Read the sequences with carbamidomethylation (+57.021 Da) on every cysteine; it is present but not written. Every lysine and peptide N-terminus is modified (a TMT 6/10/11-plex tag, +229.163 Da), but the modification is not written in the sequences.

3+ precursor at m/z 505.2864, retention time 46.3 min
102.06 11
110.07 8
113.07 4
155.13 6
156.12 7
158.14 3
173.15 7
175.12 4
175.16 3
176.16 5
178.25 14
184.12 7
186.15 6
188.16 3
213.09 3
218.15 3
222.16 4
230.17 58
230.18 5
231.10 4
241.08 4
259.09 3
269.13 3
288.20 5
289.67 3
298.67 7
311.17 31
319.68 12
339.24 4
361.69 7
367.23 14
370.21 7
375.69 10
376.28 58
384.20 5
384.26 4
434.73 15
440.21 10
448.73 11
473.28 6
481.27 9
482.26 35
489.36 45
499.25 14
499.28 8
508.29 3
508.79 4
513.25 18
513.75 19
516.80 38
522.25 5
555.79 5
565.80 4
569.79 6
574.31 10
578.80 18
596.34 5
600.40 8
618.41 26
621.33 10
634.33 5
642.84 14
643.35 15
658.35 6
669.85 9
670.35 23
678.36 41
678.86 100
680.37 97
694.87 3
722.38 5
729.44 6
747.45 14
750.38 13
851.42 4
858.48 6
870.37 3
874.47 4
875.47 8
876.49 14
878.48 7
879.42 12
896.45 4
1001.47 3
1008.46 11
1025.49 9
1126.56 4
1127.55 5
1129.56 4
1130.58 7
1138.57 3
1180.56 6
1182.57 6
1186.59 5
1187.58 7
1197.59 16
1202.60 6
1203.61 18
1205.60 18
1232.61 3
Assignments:
mz,ion
376.28,y1
489.36,y2
618.41,y3
747.45,y4
876.49,y5
516.80,y6^2
574.31,y7^2
367.23,b1
184.12,b1^2
482.26,b2
319.68,b3^2
384.20,b4^2
896.45,b5
448.73,b5^2
1025.49,b6
513.25,b6^2
1138.57,b7
569.79,b7^2
600.40,y3-18
729.44,y4-18
858.48,y5-18
508.29,y6-17^2
565.80,y7-17^2
621.33,b3-17
311.17,b3-17^2
750.38,b4-17
375.69,b4-17^2
879.42,b5-17
440.21,b5-17^2
1008.46,b6-17
339.24,a1
499.28,prec-18^3
102.06,imm E
110.07,imm H
230.17,whole tag
508.79,y6-17^2 M+1
513.75,b6^2 M+1
Peptide call: HDREEQ[Deamidated]LK
Chance of being right: 0.99
Chemical formula: C59[13C]8H110N16[15N]2O21
Calculated mass: 1512.8302 Da
Precursor error: +4.7 ppm
Precursor neutral mass: 1512.837 Da
Order taken from the database: none

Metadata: Source species: Desulfitobacterium hafniense DCB-2. Sample details: strain: DCB-2; material: cells; extract: OFF-Gel peptide fraction; fraction: 03. The digest was prepared with trypsin. These are HCD spectra acquired on Orbitrap Fusion Lumos.